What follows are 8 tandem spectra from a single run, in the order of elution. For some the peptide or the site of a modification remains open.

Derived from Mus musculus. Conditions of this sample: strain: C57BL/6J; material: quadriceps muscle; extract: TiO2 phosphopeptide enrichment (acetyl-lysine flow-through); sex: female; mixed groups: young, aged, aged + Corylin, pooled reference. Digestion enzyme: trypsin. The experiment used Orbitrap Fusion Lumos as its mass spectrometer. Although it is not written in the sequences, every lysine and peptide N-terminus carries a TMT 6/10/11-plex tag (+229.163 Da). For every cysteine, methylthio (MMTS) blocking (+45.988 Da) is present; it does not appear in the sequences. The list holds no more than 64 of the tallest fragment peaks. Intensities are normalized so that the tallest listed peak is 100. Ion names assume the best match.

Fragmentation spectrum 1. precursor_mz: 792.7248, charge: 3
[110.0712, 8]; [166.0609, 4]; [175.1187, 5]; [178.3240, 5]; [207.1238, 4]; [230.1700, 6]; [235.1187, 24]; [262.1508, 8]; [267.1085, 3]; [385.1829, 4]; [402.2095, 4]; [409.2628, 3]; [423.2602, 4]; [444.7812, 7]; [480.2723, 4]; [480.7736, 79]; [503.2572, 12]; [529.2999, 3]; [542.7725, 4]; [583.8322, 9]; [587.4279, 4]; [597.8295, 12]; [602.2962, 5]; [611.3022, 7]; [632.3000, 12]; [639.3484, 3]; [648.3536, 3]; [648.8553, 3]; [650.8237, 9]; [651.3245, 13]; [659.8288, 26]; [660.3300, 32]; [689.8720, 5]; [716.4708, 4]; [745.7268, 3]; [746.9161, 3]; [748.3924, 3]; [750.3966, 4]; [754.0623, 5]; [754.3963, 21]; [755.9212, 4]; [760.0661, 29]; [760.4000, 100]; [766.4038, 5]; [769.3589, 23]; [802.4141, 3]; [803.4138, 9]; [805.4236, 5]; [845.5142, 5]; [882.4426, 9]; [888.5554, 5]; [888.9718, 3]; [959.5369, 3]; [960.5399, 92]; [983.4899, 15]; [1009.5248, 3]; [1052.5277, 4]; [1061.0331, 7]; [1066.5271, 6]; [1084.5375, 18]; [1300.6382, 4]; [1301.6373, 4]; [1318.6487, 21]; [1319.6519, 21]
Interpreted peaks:
110.0712 immonium H
175.1187 y1+
207.1238 internal-PH-CO
230.1700 intact tag
235.1187 internal-PH
262.1508 y2+
267.1085 internal-HE
385.1829 y7-H3PO4++
402.2095 y4-H3PO4+
423.2602 b3++
480.7736 b4++
503.2572 y5-H3PO4+
529.2999 b5++
542.7725 y10-H3PO4++
587.4279 b1+
597.8295 b6++
611.3022 y11-H3PO4++
632.3000 y6-H3PO4+
639.3484 b7-H2O++
648.3536 b7++
648.8553 b7++ isotope
659.8288 y12-H3PO4++
660.3300 y12-H3PO4++ isotope
689.8720 b8-H2O++
716.4708 b2+
760.0661 prec-H3PO4+++
769.3589 y7-H3PO4+
845.5142 b3+
882.4426 y8-H3PO4+
960.5399 b4+
983.4899 y9-H3PO4+
1084.5375 y10-H3PO4+
1318.6487 y12-H3PO4+
1319.6519 y12-H3PO4+ isotope
Top candidate: KEEDPHTTLHETAS[+79.9663]SR (80%); else KEEDPHTTLHET[+79.9663]ASSR (10%); else KEEDPHTTLHETASS[+79.9663]R (5%)
Localization is not certain.
Neutral mass: 2375.153 Da

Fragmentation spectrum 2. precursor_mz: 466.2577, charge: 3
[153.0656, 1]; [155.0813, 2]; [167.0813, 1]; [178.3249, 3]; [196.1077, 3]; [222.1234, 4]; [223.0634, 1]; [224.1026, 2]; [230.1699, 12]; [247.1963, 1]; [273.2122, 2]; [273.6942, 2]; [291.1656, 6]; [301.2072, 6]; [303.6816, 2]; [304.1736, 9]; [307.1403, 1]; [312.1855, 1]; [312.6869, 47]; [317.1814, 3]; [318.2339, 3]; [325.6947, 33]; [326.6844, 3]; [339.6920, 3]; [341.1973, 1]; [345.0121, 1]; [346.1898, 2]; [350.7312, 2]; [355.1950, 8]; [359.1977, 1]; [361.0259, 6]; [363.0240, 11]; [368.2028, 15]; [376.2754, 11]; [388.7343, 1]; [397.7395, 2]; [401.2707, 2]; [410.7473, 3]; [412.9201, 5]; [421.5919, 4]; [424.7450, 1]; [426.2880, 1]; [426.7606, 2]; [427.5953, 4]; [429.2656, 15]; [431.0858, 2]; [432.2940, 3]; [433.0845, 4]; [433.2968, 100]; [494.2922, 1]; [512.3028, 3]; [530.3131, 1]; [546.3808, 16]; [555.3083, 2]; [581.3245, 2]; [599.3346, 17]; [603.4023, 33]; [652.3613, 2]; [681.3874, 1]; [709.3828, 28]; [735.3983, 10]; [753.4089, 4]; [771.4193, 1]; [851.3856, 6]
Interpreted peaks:
155.0813 internal-PG
230.1699 intact tag
273.2122 a1+
273.6942 y3++
301.2072 b1+
350.7312 y5++
376.2754 y1+
401.2707 a2+
429.2656 b2+
433.2968 y2+
512.3028 b3-H2O+
530.3131 b3+
546.3808 y3+
599.3346 b4-H3PO4+
603.4023 y4+
753.4089 b6-H3PO4+
851.3856 b6+
Top candidate: AQTS[+79.9663]PGLGK (98%)
PTMs: phosphorylation on S4 | Calculated mass: 1395.7529 Da | Intensity explained: 48% | Backbone bonds with an ion: 8 of 8 | Neutral mass: 1395.751 Da | Residues whose order the peaks leave open: none

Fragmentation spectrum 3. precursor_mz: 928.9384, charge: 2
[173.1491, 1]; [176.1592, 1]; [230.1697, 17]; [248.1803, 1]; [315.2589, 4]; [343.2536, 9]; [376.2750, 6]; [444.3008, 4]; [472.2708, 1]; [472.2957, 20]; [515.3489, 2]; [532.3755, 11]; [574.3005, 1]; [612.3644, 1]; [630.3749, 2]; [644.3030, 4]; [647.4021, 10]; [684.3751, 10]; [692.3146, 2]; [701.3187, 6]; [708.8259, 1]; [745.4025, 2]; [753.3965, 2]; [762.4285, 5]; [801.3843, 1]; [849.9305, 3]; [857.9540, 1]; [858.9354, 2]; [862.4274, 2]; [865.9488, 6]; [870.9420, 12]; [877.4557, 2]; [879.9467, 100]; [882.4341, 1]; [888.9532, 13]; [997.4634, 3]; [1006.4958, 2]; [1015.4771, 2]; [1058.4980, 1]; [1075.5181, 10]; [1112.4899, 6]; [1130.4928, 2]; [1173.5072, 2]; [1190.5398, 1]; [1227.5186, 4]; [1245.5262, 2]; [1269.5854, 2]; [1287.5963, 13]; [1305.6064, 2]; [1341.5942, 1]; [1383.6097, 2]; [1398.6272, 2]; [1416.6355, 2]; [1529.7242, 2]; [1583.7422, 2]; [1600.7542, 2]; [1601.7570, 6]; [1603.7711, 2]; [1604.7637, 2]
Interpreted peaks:
230.1697 intact tag
315.2589 a1+
343.2536 b1+
376.2750 y1+
444.3008 a2+
472.2957 b2+
515.3489 y2-NH3+
532.3755 y2+
630.3749 y3-NH3+
644.3030 y9-H3PO4++
647.4021 y3+
684.3751 b4+
692.3146 b10-H3PO4++
708.8259 y10-H3PO4++
745.4025 y4-NH3+
753.3965 b5-H3PO4+
762.4285 y4+
877.4557 y5+
879.9467 prec-H3PO4++
882.4341 b6-H3PO4+
997.4634 b7-H3PO4+
1006.4958 y6+
1075.5181 y7-H3PO4+
1112.4899 b8-H3PO4+
1190.5398 y8-H3PO4+
1227.5186 b9-H3PO4+
1287.5963 y9-H3PO4+
1383.6097 b10-H3PO4+
1416.6355 y10-H3PO4+
Top candidate: LEPDS[+79.9663]EDDDRK (99%)
PTMs: phosphorylation on S5 | Calculated mass: 1855.8606 Da | Intensity explained: 75% | Backbone bonds with an ion: 9 of 10 | Neutral mass: 1855.862 Da | Residues whose order the peaks leave open: P3-D4

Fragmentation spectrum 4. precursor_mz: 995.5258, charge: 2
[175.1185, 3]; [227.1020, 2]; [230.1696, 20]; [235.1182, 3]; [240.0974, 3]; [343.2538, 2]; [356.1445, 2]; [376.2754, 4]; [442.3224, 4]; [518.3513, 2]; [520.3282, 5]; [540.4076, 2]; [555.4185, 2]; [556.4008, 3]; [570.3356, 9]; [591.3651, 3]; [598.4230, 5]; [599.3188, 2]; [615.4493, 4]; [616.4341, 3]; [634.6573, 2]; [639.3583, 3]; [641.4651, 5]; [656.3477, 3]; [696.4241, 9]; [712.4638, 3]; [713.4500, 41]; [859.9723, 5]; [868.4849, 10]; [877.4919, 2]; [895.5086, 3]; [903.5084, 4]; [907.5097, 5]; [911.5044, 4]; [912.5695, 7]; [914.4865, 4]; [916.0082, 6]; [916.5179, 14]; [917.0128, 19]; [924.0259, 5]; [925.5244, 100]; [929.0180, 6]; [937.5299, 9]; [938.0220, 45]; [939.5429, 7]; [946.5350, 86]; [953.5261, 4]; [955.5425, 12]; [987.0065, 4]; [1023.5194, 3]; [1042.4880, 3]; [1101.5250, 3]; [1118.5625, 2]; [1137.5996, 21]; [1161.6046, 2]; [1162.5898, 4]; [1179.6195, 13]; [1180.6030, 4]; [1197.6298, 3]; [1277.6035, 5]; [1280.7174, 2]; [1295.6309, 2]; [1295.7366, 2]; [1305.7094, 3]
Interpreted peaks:
175.1185 y1+
230.1696 intact tag
343.2538 b1+
442.3224 b2+
570.3356 y6+
598.4230 b3+
639.3583 y7-H3PO4+
696.4241 b4-NH3+
713.4500 b4+
939.5429 b6+
946.5350 prec-H3PO4++
953.5261 y10-H3PO4+
987.0065 prec-NH3++
1179.6195 y12-H3PO4+
1277.6035 y12+
Top candidate: LVRDPEGRTS[+79.9663]PLGGAR (90%); else LVRDPEGRT[+79.9663]SPLGGAR (5%)
Localization is not certain.
PTMs: phosphorylation on S10 | Calculated mass: 1989.0360 Da | Intensity explained: 37% | Backbone bonds with an ion: 7 of 15 | Neutral mass: 1989.037 Da | Residues whose order the peaks leave open: P5-E6, G7-S10, P11-A15

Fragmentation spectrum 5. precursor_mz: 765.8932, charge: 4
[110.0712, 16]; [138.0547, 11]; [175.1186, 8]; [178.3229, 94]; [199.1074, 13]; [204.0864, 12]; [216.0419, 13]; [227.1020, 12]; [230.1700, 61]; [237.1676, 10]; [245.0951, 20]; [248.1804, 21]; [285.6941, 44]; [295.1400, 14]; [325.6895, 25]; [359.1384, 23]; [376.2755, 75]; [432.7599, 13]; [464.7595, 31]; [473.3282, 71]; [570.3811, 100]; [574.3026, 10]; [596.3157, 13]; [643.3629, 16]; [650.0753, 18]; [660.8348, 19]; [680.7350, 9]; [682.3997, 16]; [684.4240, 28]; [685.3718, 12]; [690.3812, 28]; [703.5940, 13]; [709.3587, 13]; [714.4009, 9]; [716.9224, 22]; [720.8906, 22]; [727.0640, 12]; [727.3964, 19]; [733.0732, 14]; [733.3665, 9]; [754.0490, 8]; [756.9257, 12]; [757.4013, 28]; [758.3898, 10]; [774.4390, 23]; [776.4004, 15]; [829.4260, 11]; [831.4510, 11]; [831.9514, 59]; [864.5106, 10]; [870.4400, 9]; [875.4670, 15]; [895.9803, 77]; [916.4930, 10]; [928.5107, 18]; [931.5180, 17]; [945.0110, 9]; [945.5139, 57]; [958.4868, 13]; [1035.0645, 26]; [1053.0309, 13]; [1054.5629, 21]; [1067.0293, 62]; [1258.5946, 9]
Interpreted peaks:
216.0419 immonium Y(ph)
230.1700 intact tag
237.1676 y2++
245.0951 internal-PM[+15.9949]
285.6941 y3++
359.1384 internal-PM[+15.9949]N
376.2755 y1+
432.7599 y6-CH4SO++
464.7595 y6++
473.3282 y2+
570.3811 y3+
574.3026 b4+
684.4240 y4+
716.9224 b10++
758.3898 b6-H2O+
774.4390 b11++
776.4004 b6+
831.4510 y5+
831.9514 b12++
864.5106 y6-CH4SO+
875.4670 b7+
895.9803 b13++
928.5107 y6+
945.5139 b14++
1067.0293 b15++
Top candidate: TEGGTTVTVKDDQVY[+79.9663]PM[+15.9949]NPPK (99%)
PTMs: phosphorylation on Y15 and oxidation on M17 | Calculated mass: 3059.5495 Da | Intensity explained: 57% | Backbone bonds with an ion: 14 of 20 | Neutral mass: 3059.544 Da | Residues whose order the peaks leave open: T1-G4, T8-K10

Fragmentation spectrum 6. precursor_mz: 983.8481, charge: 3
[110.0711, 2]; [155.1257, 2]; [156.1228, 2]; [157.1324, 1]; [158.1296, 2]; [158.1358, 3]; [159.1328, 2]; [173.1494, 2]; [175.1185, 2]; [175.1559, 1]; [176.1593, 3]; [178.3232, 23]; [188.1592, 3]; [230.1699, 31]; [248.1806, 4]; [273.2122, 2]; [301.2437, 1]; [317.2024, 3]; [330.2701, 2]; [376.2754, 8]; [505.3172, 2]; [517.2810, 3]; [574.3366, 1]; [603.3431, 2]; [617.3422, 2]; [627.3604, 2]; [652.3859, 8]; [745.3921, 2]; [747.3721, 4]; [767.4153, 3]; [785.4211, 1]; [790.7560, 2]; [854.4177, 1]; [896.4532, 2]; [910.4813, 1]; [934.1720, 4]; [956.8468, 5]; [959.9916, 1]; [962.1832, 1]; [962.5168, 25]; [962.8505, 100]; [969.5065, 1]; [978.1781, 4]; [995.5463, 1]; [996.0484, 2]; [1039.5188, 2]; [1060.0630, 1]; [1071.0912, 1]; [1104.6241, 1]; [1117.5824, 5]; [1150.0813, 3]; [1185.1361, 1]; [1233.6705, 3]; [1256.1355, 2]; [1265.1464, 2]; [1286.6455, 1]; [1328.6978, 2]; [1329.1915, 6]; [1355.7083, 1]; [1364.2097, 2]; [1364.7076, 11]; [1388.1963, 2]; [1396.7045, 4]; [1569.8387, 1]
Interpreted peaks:
230.1699 intact tag
317.2024 b1+
376.2754 y1+
505.3172 y2+
517.2810 b3+
617.3422 b7++
627.3604 y6++
652.3859 y3+
747.3721 b5+
767.4153 y4+
785.4211 y9++
896.4532 y5+
962.5168 prec-CH4SO+++
978.1781 prec-NH3+++
1104.6241 b6+
1233.6705 b7+
1569.8387 y9+
Top candidate: SAETEKEM[+15.9949]ANMKEDFEK (70%); else SAETEKEMANM[+15.9949]KEDFEK (20%)
Localization is not certain.
Neutral mass: 2948.522 Da

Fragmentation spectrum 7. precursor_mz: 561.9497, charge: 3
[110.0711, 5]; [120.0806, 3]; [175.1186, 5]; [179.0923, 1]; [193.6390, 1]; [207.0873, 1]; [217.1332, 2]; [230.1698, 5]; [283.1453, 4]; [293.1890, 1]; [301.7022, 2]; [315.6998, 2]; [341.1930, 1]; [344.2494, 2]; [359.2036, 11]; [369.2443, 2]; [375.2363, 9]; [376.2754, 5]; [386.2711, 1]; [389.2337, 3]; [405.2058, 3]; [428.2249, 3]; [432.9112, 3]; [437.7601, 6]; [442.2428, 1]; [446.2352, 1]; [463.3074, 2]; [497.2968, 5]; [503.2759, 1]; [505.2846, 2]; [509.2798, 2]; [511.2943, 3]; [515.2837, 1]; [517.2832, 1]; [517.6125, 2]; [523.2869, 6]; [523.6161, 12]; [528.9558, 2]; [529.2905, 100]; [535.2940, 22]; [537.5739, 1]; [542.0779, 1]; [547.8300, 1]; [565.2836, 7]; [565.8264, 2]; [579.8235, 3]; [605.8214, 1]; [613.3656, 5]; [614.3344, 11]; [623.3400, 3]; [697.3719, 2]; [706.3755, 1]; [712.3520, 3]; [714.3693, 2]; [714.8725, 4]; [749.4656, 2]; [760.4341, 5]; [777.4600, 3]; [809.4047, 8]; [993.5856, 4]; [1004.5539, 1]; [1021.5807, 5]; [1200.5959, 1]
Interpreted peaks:
110.0711 immonium H
120.0806 immonium F
175.1186 y1+
193.6390 b1++
230.1698 intact tag
283.1453 y5-H3PO4++
315.6998 b3++
341.1930 y3-H2O+
359.2036 y3+
386.2711 b1+
389.2337 b4++
405.2058 y7-H3PO4++
428.2249 y4-H3PO4+
437.7601 b5++
511.2943 b6++
529.2905 prec-H3PO4+++
565.2836 y5-H3PO4+
579.8235 b7++
613.3656 b3-NH3+
614.3344 b8-H3PO4++
706.3755 b10-H3PO4++
712.3520 y6-H3PO4+
749.4656 a4+
760.4341 b4-NH3+
777.4600 b4+
809.4047 y7-H3PO4+
993.5856 a6+
1004.5539 b6-NH3+
1021.5807 b6+
1200.5959 y10-H3PO4+
Top candidate: RPFFPFHS[+79.9663]PSR (98%)
PTMs: phosphorylation on S8 | Calculated mass: 1682.8286 Da | Intensity explained: 67% | Backbone bonds with an ion: 8 of 10 | Neutral mass: 1682.827 Da | Residues whose order the peaks leave open: P2-F3, P9-S10

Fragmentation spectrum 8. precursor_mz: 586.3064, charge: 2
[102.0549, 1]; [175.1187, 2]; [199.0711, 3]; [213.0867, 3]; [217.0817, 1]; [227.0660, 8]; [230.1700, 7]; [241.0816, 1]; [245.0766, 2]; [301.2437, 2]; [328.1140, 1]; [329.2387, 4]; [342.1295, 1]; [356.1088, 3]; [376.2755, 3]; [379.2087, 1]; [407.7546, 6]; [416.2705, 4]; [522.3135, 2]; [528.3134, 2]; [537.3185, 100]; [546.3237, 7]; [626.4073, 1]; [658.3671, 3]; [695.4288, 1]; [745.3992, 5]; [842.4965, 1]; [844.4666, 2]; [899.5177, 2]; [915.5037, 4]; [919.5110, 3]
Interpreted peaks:
175.1187 y1+
230.1700 intact tag
301.2437 a1+
329.2387 b1+
379.2087 y3+
416.2705 b2+
537.3185 prec-H3PO4++
626.4073 b4+
658.3671 y6-H3PO4+
695.4288 b5-H3PO4+
745.3992 y7-H3PO4+
842.4965 b6-H3PO4+
899.5177 b7-H3PO4+
Top candidate: VSPLS[+79.9663]FGR (99%)
PTMs: phosphorylation on S5 | Calculated mass: 1170.6001 Da | Intensity explained: 72% | Backbone bonds with an ion: 5 of 7 | Neutral mass: 1170.598 Da | Residues whose order the peaks leave open: P3-L4, F6-G7